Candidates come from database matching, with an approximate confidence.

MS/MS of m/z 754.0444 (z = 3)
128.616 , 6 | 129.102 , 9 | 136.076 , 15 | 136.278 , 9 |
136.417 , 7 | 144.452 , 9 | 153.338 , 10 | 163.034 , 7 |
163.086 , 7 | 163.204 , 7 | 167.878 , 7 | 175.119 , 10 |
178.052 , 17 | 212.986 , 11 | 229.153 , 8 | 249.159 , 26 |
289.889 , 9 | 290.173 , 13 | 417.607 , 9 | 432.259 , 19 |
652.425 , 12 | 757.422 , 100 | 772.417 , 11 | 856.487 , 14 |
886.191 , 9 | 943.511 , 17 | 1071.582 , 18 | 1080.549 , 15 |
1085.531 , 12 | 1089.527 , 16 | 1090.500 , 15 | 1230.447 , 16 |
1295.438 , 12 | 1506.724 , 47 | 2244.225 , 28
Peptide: C(cam)GLQLTDSSQVQSVPLDSGLR
Confidence in the match: high, 90%
Lower-ranked matches: none
Elemental formula: C93H158N28O35S | Calculated mass: 2259.1165 Da | Share of listed intensity explained: 34% | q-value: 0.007 | Species: Mus musculus | Observed mass: 2259.111 Da
Interpreted peaks:
128.616 , 6 <n/a> | 129.102 , 9 <n/a> | 136.076 , 15 <n/a> | 136.278 , 9 <n/a> |
136.417 , 7 <n/a> | 144.452 , 9 <n/a> | 153.338 , 10 <n/a> | 163.034 , 7 <n/a> |
163.086 , 7 <n/a> | 163.204 , 7 <n/a> | 167.878 , 7 <n/a> | 175.119 , 10 <y1> |
178.052 , 17 <n/a> | 212.986 , 11 <n/a> | 229.153 , 8 <n/a> | 249.159 , 26 <n/a> |
289.889 , 9 <n/a> | 290.173 , 13 <n/a> | 417.607 , 9 <n/a> | 432.259 , 19 <y4> |
652.425 , 12 <n/a> | 757.422 , 100 <y7> | 772.417 , 11 <n/a> | 856.487 , 14 <y8> |
886.191 , 9 <n/a> | 943.511 , 17 <y9> | 1071.582 , 18 <y10> | 1080.549 , 15 <n/a> |
1085.531 , 12 <n/a> | 1089.527 , 16 <n/a> | 1090.500 , 15 <b10> | 1230.447 , 16 <n/a> |
1295.438 , 12 <n/a> | 1506.724 , 47 <n/a> | 2244.225 , 28 <n/a>

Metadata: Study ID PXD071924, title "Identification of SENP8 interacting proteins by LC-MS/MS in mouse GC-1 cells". The sample was sourced from Mus musculus. Anti-Flag immunoprecipitation from transfected GC-1 cell lysates, SDS-PAGE, in-gel reduction, alkylation and tryptic digestion, C18 StageTip cleanup; nanoLC (Easy-nLC 1200) on Orbitrap Fusion Lumos, data-dependent HCD, label-free quantification. Experimental condition: strain: GC-1 spermatogonial cell line; material: cell lysate; extract: anti-Flag immunoprecipitation, in-gel digest. Digestion protease: trypsin. MS/MS acquired on Orbitrap Fusion Lumos. Fragment m/z values are singly charged equivalents where a charge could be assigned, and as recorded otherwise.